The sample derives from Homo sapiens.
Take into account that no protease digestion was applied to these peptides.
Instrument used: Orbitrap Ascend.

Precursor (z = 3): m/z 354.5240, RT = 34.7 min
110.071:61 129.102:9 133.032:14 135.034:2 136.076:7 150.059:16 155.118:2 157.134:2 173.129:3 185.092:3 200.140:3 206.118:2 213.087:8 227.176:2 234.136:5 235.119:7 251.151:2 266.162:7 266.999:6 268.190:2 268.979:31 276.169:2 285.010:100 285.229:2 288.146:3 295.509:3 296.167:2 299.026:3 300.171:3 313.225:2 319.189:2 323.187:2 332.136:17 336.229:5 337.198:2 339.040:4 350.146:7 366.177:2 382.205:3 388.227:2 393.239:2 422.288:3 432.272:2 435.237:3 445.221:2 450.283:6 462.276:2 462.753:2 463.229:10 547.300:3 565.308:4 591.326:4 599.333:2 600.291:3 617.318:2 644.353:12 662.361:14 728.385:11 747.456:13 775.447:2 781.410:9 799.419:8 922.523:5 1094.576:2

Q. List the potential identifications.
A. HPDIHKAIM (0.99)

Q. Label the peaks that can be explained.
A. 110.071 immonium H | 150.059 y1 | 235.119 b2 | 300.171 y5++ | 313.225 int. KAI | 332.136 b3-H2O | 337.198 int. HKA | 350.146 b3 | 366.177 int. DIH | 435.237 a4 | 445.221 b4-H2O | 450.283 int. IHKA | 462.276 y4 | 462.753 y8++ | 463.229 b4 | 591.326 int. PDIHK | 599.333 y5 | 600.291 b5 | 662.361 int. PDIHKA | 728.385 b6 | 781.410 b7-H2O | 799.419 b7

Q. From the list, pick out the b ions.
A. b2, b3, b4, b5, b6 and b7.

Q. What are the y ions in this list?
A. y1, y4, y5 and y8.

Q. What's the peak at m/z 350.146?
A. m/z: 350.146 | Ion: b3 | Description: the first 3 residues (HPD), charge 1+

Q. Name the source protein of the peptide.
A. 24-hydroxycholesterol 7-alpha-hydroxylase (CYP39A1, Q9NYL5), residues 292 to 300.